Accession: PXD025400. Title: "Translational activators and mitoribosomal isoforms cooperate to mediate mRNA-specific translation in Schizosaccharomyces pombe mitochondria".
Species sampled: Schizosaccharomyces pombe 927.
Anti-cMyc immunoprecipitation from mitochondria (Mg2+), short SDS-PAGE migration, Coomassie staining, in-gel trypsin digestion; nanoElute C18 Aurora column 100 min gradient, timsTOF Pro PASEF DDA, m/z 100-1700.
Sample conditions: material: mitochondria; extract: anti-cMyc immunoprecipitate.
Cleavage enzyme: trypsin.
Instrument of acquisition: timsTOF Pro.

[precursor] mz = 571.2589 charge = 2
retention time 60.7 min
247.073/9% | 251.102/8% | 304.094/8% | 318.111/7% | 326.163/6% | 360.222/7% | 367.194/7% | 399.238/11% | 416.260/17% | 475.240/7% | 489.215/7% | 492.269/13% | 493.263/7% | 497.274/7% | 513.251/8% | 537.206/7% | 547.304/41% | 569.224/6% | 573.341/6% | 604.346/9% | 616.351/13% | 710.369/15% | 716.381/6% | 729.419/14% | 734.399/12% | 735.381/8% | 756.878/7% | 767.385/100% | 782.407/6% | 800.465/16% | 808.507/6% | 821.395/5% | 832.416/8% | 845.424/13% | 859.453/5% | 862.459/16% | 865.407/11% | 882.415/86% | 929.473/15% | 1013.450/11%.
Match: GAMDGYMQLR
Estimated confidence: 99%
Modifications: none | Error: -2.1 ppm | Share of listed intensity explained: 53% | Backbone bonds with an ion: 6 of 9 | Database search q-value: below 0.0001 | Order not fixed by the main ion series: G1-A2, Q8-R10
Identified fragments:
247.073/9% [internal MD] | 251.102/8% [?] | 304.094/8% [internal MDG] | 318.111/7% [internal AMD] | 326.163/6% [?] | 360.222/7% [?] | 367.194/7% [?] | 399.238/11% [y3-NH3] | 416.260/17% [y3] | 475.240/7% [?] | 489.215/7% [?] | 492.269/13% [?] | 493.263/7% [?] | 497.274/7% [?] | 513.251/8% [?] | 537.206/7% [?] | 547.304/41% [y4] | 569.224/6% [?] | 573.341/6% [?] | 604.346/9% [?] | 616.351/13% [?] | 710.369/15% [y5] | 716.381/6% [?] | 729.419/14% [?] | 734.399/12% [?] | 735.381/8% [?] | 756.878/7% [?] | 767.385/100% [y6] | 782.407/6% [?] | 800.465/16% [?] | 808.507/6% [?] | 821.395/5% [?] | 832.416/8% [?] | 845.424/13% [?] | 859.453/5% [?] | 862.459/16% [?] | 865.407/11% [?] | 882.415/86% [y7] | 929.473/15% [?] | 1013.450/11% [y8].